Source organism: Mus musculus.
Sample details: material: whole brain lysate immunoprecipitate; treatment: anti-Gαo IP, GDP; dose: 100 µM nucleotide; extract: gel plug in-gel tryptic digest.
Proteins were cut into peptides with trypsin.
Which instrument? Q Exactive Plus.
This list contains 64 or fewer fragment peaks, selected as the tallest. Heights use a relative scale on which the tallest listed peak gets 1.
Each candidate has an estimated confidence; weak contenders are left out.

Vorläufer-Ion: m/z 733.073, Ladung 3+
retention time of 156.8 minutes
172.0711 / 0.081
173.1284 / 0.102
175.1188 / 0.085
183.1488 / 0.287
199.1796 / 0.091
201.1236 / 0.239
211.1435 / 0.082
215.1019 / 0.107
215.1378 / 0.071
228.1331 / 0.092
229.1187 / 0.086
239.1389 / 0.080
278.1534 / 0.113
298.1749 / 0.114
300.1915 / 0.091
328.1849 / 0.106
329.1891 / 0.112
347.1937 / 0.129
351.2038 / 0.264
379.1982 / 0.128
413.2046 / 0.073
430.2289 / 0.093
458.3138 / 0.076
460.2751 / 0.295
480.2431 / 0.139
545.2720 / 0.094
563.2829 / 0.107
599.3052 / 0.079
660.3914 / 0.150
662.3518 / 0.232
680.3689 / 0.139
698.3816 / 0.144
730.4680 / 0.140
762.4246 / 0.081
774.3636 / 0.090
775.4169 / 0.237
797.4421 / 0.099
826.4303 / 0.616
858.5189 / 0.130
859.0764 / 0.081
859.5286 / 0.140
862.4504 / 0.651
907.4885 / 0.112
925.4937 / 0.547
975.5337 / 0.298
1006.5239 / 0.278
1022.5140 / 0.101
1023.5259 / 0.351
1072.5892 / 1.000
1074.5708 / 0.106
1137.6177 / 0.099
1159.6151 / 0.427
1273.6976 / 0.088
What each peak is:
347.1937 → y(3)+
460.2751 → y(4)+
660.3914 → y(6)+
775.4169 → y(7)+
862.4504 → y(8)+
975.5337 → y(9)+
1072.5892 → y(10)+
1159.6151 → y(11)+
599.3052 → b(6)+
826.4303 → b(8)+
925.4937 → b(9)+
379.1982 → b(4)-H2O+
480.2431 → b(5)-H2O+
680.3689 → b(7)-H2O+
907.4885 → b(9)-H2O+
173.1284 → int TV-CO
183.1488 → int PL-CO
201.1236 → int TV
211.1435 → int PL
215.1378 → int IT
228.1331 → int VQ
298.1749 → int LSP
300.1915 → int VLS
413.2046 → int PLSD
430.2289 → int TTVQ
Proposed peptide: EPGITTVQVLSPLSDSILAEK, 0.99
Formula: C97H165N23O34 | Calculated monoisotopic mass: 2196.1889 Da | Matched intensity: 63% | Protein's organism: Mus musculus | Precursor neutral mass: 2196.197 Da | Stretches of unproven order: E1-T6, V7-Q8, S16-I17, A19-K21